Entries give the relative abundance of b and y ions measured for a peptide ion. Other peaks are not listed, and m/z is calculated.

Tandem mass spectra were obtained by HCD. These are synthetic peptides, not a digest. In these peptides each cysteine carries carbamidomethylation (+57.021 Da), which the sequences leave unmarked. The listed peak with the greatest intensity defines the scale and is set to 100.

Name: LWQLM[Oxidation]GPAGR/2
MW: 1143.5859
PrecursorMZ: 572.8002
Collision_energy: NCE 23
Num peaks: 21
175.119 3 y1
232.140 12 y2
300.171 68 b2
302.647 1 y6 2+
303.178 1 y3
359.189 1 y7 2+
400.230 15 y4
423.219 39 y8 2+
428.229 41 b3
457.252 53 y5
516.258 41 y9 2+
541.313 17 b4
604.287 44 y6
688.349 18 b5
717.371 64 y7
745.370 5 b6
842.423 1 b7
845.430 100 y8
913.460 5 b8
970.482 1 b9
1031.509 3 y9

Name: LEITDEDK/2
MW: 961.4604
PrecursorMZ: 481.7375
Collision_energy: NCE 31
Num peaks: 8
147.113 18 y1
243.134 62 b2
262.140 14 y2
391.182 11 y3
506.209 16 y4
607.257 48 y5
720.341 100 y6
849.384 34 y7

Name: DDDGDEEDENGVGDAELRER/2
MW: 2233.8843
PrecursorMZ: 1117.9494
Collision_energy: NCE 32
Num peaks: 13
175.119 21 y1
304.162 4 y2
518.137 5 b5
573.347 14 y4
608.307 15 y11 2+
672.829 96 y12 2+
730.342 19 y13 2+
773.426 67 y6
794.864 9 y14 2+
859.385 75 y15 2+
945.409 100 y17 2+
1002.922 65 y18 2+
1060.436 43 y19 2+

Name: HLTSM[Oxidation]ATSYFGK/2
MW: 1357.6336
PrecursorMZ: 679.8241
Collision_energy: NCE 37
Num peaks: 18
147.113 22 y1
204.134 48 y2
251.150 100 b2
329.155 2 b6 2+
351.203 43 y3
352.198 10 b3
439.230 3 b4
514.266 19 y4
586.265 8 b5
601.298 15 y5
657.302 8 b6
702.346 12 y6
773.383 8 y7
845.382 6 b8
1007.450 3 y9
1008.445 4 b9
1108.498 7 y10
1221.582 2 y11

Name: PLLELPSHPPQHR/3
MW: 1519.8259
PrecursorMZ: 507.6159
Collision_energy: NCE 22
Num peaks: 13
175.119 6 y1
211.144 34 b2
317.675 21 y5 2+
324.228 8 b3
444.253 15 b8 2+
453.271 8 b4
478.246 24 y8 2+
534.789 19 y9 2+
599.310 25 y10 2+
634.342 16 y5
655.852 100 y11 2+
712.394 27 y12 2+
887.499 7 b8

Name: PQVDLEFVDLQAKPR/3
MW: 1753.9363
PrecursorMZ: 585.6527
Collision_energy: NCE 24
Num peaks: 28
175.119 3 y1
226.119 54 b2
236.156 1 y4 2+
272.172 13 y2
300.185 3 y5 2+
325.187 15 b3
356.727 21 y6 2+
400.267 10 y3
414.240 9 y7 2+
440.214 8 b4
463.775 7 y8 2+
471.304 18 y4
537.309 13 y9 2+
553.298 8 b5
599.362 22 y5
601.830 11 y10 2+
658.372 14 y11 2+
682.341 17 b6
712.446 6 y6
715.886 37 y12 2+
765.420 100 y13 2+
827.473 17 y7
829.449 39 y14 2+
926.542 5 y8
928.477 4 b8
1043.504 14 b9
1073.610 2 y9
1156.589 1 b10

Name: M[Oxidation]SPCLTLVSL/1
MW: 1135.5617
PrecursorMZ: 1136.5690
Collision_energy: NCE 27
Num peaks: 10
235.075 10 b2
332.127 5 b3
492.158 29 b4
532.334 5 y5
605.242 45 b5
706.290 54 b6
819.374 70 b7
902.502 49 y8
918.442 100 b8
1005.474 20 b9

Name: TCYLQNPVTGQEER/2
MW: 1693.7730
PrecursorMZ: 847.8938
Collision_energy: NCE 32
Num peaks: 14
175.119 84 y1
262.086 45 b2
304.162 9 y2
425.149 41 b3
515.252 10 y9 2+
538.233 15 b4
618.284 21 y5
719.332 28 y6
818.400 16 y7
915.453 100 y8
1029.496 59 y9
1157.555 31 y10
1270.639 13 y11
1433.702 11 y12

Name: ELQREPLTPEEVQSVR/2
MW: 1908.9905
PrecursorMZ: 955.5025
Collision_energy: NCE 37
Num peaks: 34
175.119 46 y1
243.134 4 b2
274.187 9 y2
361.219 7 y3
371.193 4 b3
472.246 13 y8 2+
484.264 2 b8 2+
489.278 8 y4
527.294 30 b4
532.790 1 b9 2+
588.346 31 y5
597.312 4 b10 2+
656.336 31 b5
661.833 4 b11 2+
717.389 23 y6
770.410 7 y13 2+
775.396 1 b13 2+
834.439 6 y14 2+
846.432 3 y7
866.473 13 b7
890.981 34 y15 2+
943.484 68 y8
967.521 34 b8
1044.532 21 y9
1064.573 2 b9
1157.616 7 y10
1193.616 15 b10
1254.669 100 y11
1322.659 25 b11
1383.711 27 y12
1421.727 9 b12
1549.786 4 b13
1636.818 3 b14
1735.886 6 b15

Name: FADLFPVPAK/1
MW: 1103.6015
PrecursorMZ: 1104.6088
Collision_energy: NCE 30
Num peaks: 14
147.113 7 y1
218.150 4 y2
219.113 3 b2
315.203 100 y3
334.140 30 b3
414.271 2 y4
447.224 22 b4
511.324 55 y5
594.292 17 b5
658.392 10 y6
691.345 11 b6
771.476 6 y7
790.413 8 b7
886.503 2 y8